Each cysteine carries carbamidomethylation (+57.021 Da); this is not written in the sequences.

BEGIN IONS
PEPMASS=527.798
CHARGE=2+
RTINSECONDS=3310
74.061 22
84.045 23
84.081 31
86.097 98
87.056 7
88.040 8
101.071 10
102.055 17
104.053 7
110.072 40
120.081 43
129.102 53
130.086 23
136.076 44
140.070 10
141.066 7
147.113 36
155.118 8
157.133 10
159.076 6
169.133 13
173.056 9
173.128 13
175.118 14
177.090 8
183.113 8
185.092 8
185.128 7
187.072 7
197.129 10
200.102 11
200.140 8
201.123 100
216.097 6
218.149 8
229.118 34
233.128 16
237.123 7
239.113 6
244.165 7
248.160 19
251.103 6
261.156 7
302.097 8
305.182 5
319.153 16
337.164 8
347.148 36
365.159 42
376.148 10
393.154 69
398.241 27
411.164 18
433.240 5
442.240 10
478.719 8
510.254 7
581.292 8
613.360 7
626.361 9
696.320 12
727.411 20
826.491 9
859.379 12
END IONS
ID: DIVTALHSAK [near certain]
Matched intensity: 43% | Order not shown by the fragments: D1-I2, A5-L6
Matched peaks:
mz,ion
201.123,a2
86.097,Imm-L/I
129.102,y1-H2O
110.072,Imm-H
147.113,y1
229.118,b2
84.081,Imm-K-NH3
130.086,y1-NH3
74.061,Imm-T
727.411,y7
442.240,y4
626.361,y6
200.140,y2-H2O
88.040,a1
218.149,y2
613.360,b6
305.182,y3

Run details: The sample: organism: human gut metagenome; material: feces. Proteins were proteolysed with trypsin. MS instrument: Q Exactive HF.